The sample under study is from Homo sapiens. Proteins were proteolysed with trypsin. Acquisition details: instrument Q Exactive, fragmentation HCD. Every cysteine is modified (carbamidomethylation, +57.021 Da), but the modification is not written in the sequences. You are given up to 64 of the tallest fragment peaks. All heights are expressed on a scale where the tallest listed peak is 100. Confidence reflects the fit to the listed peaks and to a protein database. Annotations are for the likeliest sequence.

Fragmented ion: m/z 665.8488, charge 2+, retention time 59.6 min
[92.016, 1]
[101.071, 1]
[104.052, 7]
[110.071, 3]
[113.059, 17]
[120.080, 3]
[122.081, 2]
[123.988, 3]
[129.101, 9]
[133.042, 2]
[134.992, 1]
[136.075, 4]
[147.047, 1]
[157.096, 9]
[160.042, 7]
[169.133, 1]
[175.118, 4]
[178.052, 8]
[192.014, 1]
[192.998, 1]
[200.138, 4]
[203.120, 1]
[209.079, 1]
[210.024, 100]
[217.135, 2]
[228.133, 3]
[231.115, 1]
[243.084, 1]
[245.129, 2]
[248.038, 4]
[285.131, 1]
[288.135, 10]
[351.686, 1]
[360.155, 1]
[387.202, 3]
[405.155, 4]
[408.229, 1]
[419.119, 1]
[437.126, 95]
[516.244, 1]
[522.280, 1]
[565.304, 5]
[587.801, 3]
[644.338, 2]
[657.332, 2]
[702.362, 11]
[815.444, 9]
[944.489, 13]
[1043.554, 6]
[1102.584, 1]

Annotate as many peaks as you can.
y_1 +R = 175.12 | y_4 +NLY = 565.30 | y_5 +H = 702.36 | y_5^2 = 351.69 | y_6 +L = 815.44 | y_6^2 = 408.23 | y_7 +E = 944.49 | y_8 +V = 1043.55 | y_8^2 = 522.28 | y_9^2 +M = 587.80 | b_1 +(+43.01)-L = 157.10 | b_2 +M = 288.14 | b_3 +V = 387.20 | b_4 +E = 516.24 | a_1 = 129.10 | parent-NH3^2 = 657.33 | MVE internal = 360.16 | immonium M = 104.05 | immonium H = 110.07 | immonium Y = 136.08

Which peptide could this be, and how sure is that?
(+43.01)-LMVELHNLYR
Probability correct: 90%
Competing matches: -

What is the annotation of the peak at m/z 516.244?
m/z 516.244: b_4, the first 4 residues (LMVE), charge 1+.